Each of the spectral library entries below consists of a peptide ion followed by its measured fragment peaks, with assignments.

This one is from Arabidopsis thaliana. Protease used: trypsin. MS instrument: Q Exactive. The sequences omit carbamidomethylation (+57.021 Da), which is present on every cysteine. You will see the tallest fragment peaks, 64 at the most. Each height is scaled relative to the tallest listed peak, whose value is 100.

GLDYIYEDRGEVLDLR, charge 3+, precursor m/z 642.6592
{136.075, 14} = imm. Y
{143.118, 52} = a(2)
{158.092, 2} = y(1)-NH3
{159.092, 2}
{159.112, 13}
{171.112, 21} = b(2)
{175.119, 11} = y(1)
{178.053, 4}
{185.091, 2}
{187.107, 2}
{189.087, 2}
{210.025, 7}
{214.155, 2}
{217.081, 4}
{229.118, 2} = internal LD
{249.159, 6} = internal YI-CO
{251.102, 13} = internal DY-CO
{271.175, 3} = y(2)-NH3
{277.154, 2} = internal YI
{279.097, 6} = internal DY
{286.139, 25} = b(3)
{288.202, 100} = y(2)
{354.202, 2}
{392.180, 3} = internal LDY
{400.231, 2}
{404.181, 2}
{421.207, 9} = a(4)
{428.228, 2}
{434.218, 6}
{449.202, 7} = b(4)
{479.278, 9} = y(8)++
{516.305, 2}
{534.291, 3} = a(5)
{536.790, 8} = y(9)++
{562.287, 2} = b(5)
{601.315, 5} = y(10)++
{615.382, 3} = y(5)
{626.322, 2}
{627.328, 2}
{636.657, 2} = precursor-H2O+++
{670.352, 4}
{682.842, 50} = y(11)++
{723.387, 2}
{739.384, 34} = y(12)++
{740.398, 7}
{741.418, 3}
{770.376, 7}
{785.380, 4}
{801.449, 3} = y(7)
{820.916, 28} = y(13)++
{867.431, 14}
{868.433, 16}
{869.924, 2} = y(14)-NH3++
{878.429, 52} = y(14)++
{914.414, 3}
{915.432, 2}
{1053.517, 2}
{1055.546, 2} = y(9)-NH3
{1077.482, 23}
{1184.594, 2} = y(10)-NH3
{1190.567, 13}
{1347.653, 2} = y(11)-NH3
{1353.630, 10}
{1468.656, 17}
How sure: 99%

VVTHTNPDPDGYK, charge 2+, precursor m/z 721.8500
{110.072, 12} = imm. H
{129.103, 10} = y(1)-H2O
{147.113, 14} = y(1)
{210.025, 17}
{239.114, 12} = internal TH
{357.252, 10}
{367.198, 36} = y(3)
{572.260, 12} = y(10)++
{579.274, 100} = y(5)
{622.781, 17} = y(11)++
{791.349, 13} = y(7)
{864.409, 16} = b(8)
{905.402, 12} = y(8)
{1006.451, 34} = y(9)
How sure: 99%

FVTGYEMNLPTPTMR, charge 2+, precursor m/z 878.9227
{129.102, 5}
{130.086, 3}
{136.075, 15} = imm. Y
{159.092, 3}
{159.113, 23}
{175.118, 4} = y(1)
{178.053, 25}
{179.038, 4}
{187.108, 6}
{204.134, 3}
{210.025, 100}
{211.009, 53}
{217.081, 3}
{219.149, 15} = a(2)
{247.144, 6} = b(2)
{403.183, 3}
{504.257, 3} = y(4)
{696.276, 3}
{702.360, 37} = y(6)
{703.355, 5}
{723.351, 3}
{815.446, 5} = y(7)
{816.434, 3}
{929.491, 11} = y(8)
{1060.521, 6} = y(9)
{1189.573, 16} = y(10)
{1352.635, 4} = y(11)
{1409.649, 5} = y(12)
{1510.705, 15} = y(13)
How sure: 99%

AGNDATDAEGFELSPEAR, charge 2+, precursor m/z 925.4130
{178.053, 45}
{210.026, 100}
{260.040, 5}
{358.135, 6} = b(4)
{472.250, 21} = y(4)
{559.284, 10} = y(5)
{801.418, 7} = y(7)
{948.488, 7} = y(8)
{1005.503, 36} = y(9)
{1134.538, 10} = y(10)
{1205.580, 18} = y(11)
{1320.618, 8} = y(12)
{1421.654, 22} = y(13)
How sure: 99%